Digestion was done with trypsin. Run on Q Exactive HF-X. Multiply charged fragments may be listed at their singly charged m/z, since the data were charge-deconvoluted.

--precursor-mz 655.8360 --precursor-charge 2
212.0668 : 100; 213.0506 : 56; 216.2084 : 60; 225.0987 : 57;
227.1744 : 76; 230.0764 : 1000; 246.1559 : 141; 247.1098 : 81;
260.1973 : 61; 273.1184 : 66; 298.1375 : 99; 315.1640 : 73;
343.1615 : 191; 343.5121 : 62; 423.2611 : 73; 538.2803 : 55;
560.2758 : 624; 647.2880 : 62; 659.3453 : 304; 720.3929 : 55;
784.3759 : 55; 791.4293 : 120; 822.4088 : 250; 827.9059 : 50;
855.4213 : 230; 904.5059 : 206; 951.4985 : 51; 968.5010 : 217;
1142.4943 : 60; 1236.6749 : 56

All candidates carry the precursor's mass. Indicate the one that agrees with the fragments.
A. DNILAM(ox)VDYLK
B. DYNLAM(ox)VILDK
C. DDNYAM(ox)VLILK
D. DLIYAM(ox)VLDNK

Option A.

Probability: 99%
Peak assignments:
212.07 b(2)-H2O
213.05 b(2)-NH3
227.17 IL internal
230.08 b(2)
247.11 M(ox)V internal
260.20 y(2)
315.16 a(3)
343.16 b(3)
423.26 y(3)
538.28 y(4)
720.39 y(6)-CH4SO
784.38 y(6)
791.43 y(7)-CH4SO
855.42 y(7)
904.51 y(8)-CH4SO
951.50 y(8)-NH3
968.50 y(8)